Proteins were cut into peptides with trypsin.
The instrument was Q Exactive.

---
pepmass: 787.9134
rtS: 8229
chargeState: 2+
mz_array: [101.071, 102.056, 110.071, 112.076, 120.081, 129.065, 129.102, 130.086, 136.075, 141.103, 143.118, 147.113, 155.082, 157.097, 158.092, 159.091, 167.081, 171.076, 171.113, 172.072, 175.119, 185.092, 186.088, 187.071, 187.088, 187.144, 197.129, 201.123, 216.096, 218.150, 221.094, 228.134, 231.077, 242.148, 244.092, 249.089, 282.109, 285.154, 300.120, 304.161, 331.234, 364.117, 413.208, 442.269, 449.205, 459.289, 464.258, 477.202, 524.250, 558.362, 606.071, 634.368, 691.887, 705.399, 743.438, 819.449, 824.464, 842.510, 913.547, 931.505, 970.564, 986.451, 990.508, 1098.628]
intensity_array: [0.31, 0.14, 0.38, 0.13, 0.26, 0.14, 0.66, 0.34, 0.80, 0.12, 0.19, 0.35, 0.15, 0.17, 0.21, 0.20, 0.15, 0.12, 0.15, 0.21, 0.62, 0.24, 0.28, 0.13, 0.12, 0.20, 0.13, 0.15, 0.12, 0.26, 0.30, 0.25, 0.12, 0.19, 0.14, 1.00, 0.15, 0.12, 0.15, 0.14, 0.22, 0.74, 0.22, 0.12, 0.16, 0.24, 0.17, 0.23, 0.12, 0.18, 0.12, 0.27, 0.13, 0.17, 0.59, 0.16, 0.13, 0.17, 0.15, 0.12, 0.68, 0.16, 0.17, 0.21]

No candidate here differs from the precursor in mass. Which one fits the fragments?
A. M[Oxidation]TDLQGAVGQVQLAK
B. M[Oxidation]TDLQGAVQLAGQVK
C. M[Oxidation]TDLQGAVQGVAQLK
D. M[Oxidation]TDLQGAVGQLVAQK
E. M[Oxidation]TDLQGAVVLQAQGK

M[Oxidation]TDLQGAVGQVQLAK, listed as A.

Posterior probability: 99%
Marked peaks: 147.113 y1 | 218.150 y2 | 331.234 y3 | 459.289 y4 | 558.362 y5 | 743.438 y7 | 842.510 y8 | 913.547 y9 | 970.564 y10 | 1098.628 y11 | 249.089 b2 | 364.117 b3 | 477.202 b4 | 129.102 y1-18 | 130.086 y1-17 | 201.123 y2-17 | 442.269 y4-17 | 705.399 y14-18^2 | 185.092 b2-64 | 231.077 b2-18 | 300.120 b3-64 | 221.094 a2 | 449.205 a4 | 228.134 GAV internal | 285.154 VGQ internal | 101.071 immonium Q